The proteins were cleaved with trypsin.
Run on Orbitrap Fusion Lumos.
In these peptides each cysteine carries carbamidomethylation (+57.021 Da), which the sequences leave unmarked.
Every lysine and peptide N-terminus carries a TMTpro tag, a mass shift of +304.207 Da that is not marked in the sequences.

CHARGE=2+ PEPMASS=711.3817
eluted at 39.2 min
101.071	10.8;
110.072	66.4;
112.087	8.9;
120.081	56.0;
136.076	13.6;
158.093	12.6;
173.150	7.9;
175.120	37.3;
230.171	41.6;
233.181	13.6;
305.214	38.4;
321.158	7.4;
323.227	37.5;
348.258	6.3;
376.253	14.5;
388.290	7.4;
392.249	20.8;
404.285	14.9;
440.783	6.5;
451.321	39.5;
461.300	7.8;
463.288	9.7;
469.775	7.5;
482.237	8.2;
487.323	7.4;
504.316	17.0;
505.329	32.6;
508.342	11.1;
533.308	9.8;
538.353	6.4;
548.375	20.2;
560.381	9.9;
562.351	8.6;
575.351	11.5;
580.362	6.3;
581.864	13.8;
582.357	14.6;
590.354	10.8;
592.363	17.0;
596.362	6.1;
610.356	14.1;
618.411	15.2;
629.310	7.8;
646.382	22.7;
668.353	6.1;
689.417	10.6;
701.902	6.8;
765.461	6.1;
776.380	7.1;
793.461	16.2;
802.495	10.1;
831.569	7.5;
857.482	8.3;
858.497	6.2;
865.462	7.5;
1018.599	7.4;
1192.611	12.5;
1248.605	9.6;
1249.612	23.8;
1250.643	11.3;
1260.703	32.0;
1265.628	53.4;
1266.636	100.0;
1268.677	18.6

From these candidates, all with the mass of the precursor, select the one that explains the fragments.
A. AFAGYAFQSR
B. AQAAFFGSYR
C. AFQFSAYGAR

B: AQAAFFGSYR.

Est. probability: 99%
Peak assignments:
- immonium Q, 101.071
- immonium R-NH3, 112.087
- immonium F, 120.081
- immonium Y, 136.076
- y1-NH3, 158.093
- y1, 175.120
- whole tag, 305.214
- y2-NH3, 321.158
- a1, 348.258
- b1, 376.253
- y4, 482.237
- b2, 504.316
- b3, 575.351
- y5, 629.310
- b4, 646.382
- a5, 765.461
- y6, 776.380
- b5, 793.461